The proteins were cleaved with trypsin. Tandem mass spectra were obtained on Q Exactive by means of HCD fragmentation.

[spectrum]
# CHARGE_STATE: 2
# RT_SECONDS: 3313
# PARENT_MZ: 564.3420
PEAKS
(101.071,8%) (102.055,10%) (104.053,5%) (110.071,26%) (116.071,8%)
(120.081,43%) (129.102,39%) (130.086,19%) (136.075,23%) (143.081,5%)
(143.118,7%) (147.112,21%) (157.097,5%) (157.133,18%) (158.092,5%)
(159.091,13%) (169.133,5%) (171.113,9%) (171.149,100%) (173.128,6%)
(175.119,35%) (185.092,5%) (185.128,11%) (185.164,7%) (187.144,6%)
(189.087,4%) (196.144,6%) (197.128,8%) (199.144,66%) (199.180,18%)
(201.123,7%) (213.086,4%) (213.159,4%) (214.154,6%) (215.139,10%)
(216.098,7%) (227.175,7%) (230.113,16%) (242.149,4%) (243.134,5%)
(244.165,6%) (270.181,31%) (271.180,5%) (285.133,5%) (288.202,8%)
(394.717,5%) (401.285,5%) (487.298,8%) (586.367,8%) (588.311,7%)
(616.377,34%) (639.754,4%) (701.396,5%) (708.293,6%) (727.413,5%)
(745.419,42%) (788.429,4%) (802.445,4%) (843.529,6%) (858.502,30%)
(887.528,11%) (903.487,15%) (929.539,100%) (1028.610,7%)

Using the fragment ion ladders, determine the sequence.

The precursor appears at m/z 564.3420 with charge 2+; its neutral mass is 1126.669 Da.

y ions in order from the C-terminus, measured from water plus a proton (19.018):
y1 175.119: +156.101 = R
y2 288.202: +113.083 = L/I
y3 401.285: +113.083 = L/I
y5 616.377: +215.092 = a gap that may be N + T, or Q + S (this step gives no order)
y6 745.419: +129.042 = E
y7 858.502: +113.083 = L/I
y8 929.539: +71.037 = A
y9 1028.610: +99.071 = V
Remaining mass between the last y ion and MH+: 99.07 = V

b ions read from the N-terminal end; the starting point is a proton (1.007):
b2 199.144: +198.137 = a mass that would fit V + V
b3 270.181: +71.037 = A

Result: VVALE[gap 215.092]LLR, incomplete where a mass is shown. L is written for L/I.

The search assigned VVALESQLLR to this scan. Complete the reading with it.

215.092 = SQ (calculated 215.091)
The whole peptide comes to 1126.671 Da, against 1126.669 measured.

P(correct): 99%
Peak labels: {"Q immonium": 101.071, "E immonium": 102.055, "internal VA-CO": 143.118, "internal AL-CO": 157.133, "y1-NH3": 158.092, "internal VA": 171.113, "a2": 171.149, "y1": 175.119, "internal AL": 185.128, "b2": 199.144, "internal LL-CO": 199.180, "internal QL-CO": 214.154, "internal LE-CO": 215.139, "internal SQ": 216.098, "internal LL": 227.175, "internal QL": 242.149, "internal LE": 243.134, "b3": 270.181, "y2": 288.202, "y3": 401.285, "y5": 616.377, "y6-H2O": 727.413, "y6": 745.419, "y7": 858.502, "y8": 929.539, "y9": 1028.610}